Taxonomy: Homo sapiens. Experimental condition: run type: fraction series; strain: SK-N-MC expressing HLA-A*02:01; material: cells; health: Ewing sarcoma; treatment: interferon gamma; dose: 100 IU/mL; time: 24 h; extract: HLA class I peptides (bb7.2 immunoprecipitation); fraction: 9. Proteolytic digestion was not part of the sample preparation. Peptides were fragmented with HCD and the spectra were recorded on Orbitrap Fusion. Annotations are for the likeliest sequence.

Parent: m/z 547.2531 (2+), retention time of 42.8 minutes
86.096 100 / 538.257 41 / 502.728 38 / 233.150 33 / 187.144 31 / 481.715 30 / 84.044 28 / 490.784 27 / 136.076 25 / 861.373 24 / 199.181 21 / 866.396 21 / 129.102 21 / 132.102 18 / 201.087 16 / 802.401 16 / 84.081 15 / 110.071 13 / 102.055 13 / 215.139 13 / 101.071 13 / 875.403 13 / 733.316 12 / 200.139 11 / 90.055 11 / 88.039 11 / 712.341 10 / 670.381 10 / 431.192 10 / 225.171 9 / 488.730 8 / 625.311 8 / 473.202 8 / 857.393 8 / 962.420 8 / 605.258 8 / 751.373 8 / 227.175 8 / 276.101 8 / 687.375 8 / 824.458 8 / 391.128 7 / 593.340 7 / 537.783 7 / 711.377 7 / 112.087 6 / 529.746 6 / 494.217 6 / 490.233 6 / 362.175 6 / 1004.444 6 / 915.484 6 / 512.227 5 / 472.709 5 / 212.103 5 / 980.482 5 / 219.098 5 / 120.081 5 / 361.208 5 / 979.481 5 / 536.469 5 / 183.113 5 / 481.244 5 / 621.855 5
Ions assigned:
84.04,Imm-E-H2O
86.10,Imm-L/I
90.06,y1
102.06,Imm-E
110.07,Imm-H
136.08,Imm-Y
200.14,a2
201.09,y2-H2O
219.10,y2
490.23,y8 2+
494.22,b4-H2O
502.73,b8 2+
512.23,b4
625.31,b5
712.34,b6
857.39,b7-H2O
875.40,b7
1004.44,b8
Putative peptide: NLM[Oxidation]HISYEA
Estimated probability: 0.99
Competing matches: -
Mods: oxidation on M3
Chemical formula: C47H72N12O16S
Precursor error: +0.6 ppm
Explained intensity: 37%
Bonds covered: 6 of 8
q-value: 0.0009
Source protein: Argininosuccinate synthase (ASS1, P00966)
Position in protein: 184-192
Residues the ladder does not order: L2-H4
Probably co-isolated: TLM[Oxidation]QDQQTL (2+, m/z 547.26): y1 132.10, b2 215.14, y2 233.15, y3 361.21, b3 362.18, b5 605.26, b6 733.32, b7 861.37, b8 962.42